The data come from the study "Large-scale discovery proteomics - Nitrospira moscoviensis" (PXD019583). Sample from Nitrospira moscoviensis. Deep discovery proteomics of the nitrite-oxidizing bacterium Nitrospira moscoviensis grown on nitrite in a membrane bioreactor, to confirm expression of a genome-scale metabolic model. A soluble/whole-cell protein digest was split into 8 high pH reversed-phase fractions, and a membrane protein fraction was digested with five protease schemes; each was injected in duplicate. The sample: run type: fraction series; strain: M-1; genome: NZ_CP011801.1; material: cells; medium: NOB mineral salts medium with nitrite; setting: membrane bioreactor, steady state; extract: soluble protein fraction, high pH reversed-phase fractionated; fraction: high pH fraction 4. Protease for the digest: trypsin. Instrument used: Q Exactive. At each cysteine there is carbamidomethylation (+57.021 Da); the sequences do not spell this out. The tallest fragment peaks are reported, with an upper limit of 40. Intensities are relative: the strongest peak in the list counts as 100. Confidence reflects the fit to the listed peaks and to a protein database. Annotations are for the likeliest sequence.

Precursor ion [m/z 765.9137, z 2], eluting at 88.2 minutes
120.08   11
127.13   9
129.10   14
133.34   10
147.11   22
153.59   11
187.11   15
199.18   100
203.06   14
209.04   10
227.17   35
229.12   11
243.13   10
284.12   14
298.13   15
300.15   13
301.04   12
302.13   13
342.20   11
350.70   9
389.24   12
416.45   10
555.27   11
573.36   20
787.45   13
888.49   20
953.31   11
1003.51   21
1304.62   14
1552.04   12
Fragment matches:
  147.11 y1
  389.24 y3
  573.36 y5
  787.45 y7
  888.49 y8
  1003.51 y9
  227.17 b2
  342.20 b3
  129.10 y1-H2O
  199.18 a2
  187.11 int. SV
  203.06 int. DS
  229.12 int. LD
  243.13 int. LE
  284.12 int. DSV-H2O
  300.15 int. DAL
  302.13 int. DSV
Best hit: LLDSVDTVDALLEK, probability 0.99
Molecular formula: C67H115N15O25 | Calculated monoisotopic mass: 1529.8189 Da | Precursor mass error: -3.9 ppm | Explained intensity: 71% | Backbone bonds with an ion: 8 of 13 | Protein match: Pup deamidase/depupylase (dop, A0A0K2GGI6) | Residues: 484-497 | Species: Nitrospira moscoviensis | Measured neutral mass: 1529.813 Da